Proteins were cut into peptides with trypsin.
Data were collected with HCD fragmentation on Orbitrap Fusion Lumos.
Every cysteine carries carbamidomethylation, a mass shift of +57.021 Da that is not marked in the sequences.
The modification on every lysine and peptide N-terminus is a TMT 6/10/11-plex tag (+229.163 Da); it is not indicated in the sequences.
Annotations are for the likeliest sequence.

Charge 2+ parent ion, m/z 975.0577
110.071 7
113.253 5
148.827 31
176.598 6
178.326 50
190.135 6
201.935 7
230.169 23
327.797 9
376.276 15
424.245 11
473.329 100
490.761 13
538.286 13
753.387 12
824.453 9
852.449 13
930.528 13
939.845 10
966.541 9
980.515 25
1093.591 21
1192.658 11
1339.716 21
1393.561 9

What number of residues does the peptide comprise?
Residue count: 14.

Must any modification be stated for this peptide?
Modifications to report: none.

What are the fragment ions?
y1 +K	376.276
y2 +P	473.329
b2 +GH	424.245
b3 +N	538.286
b5 +TN	753.387
b6 +V	852.449
b8 +GA	980.515
b8++	490.761
b9 +I	1093.591
b10 +V	1192.658
b11 +F	1339.716
a6	824.453
parent-NH3++	966.541
immonium H	110.071
tag ion	230.169

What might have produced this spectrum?
GHNTNVGAIVFHPK (99%)

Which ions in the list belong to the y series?
y1 and y2.